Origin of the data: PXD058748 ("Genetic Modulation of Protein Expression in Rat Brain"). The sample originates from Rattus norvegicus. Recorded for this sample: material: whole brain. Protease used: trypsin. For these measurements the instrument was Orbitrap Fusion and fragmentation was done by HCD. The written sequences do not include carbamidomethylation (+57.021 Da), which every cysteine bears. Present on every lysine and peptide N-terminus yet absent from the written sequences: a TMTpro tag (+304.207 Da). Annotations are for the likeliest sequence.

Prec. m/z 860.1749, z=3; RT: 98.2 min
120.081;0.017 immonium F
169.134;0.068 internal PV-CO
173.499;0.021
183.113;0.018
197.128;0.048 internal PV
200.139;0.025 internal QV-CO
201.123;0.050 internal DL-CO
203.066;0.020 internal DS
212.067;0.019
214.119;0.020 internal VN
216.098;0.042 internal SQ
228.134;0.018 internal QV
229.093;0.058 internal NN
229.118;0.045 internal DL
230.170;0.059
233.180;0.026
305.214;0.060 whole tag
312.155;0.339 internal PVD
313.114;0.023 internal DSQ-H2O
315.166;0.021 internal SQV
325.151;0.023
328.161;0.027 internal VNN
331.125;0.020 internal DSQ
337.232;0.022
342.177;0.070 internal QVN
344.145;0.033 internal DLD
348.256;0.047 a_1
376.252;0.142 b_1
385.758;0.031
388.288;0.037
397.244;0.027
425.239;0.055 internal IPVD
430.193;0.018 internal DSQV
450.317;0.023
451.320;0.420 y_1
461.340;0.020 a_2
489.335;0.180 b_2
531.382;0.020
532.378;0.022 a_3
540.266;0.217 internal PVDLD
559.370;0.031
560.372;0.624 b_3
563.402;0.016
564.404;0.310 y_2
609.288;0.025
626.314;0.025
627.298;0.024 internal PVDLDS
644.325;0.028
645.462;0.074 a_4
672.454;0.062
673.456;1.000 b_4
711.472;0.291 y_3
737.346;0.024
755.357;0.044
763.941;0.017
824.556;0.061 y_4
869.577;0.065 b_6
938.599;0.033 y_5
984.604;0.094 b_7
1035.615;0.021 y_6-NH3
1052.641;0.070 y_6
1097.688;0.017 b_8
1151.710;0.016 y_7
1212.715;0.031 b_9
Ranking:
* AIAIPVDLDSQVNNLFLK [high]
Mods: only the fixed ones
Formula: C106[13C]14H198N24[15N]4O33
Theoretical neutral mass: 2577.5027 Da
Share of listed intensity explained: 89%
Bond coverage: 15 of 17
Species: Rattus norvegicus
Order taken from the database: P5-V6, S10-Q11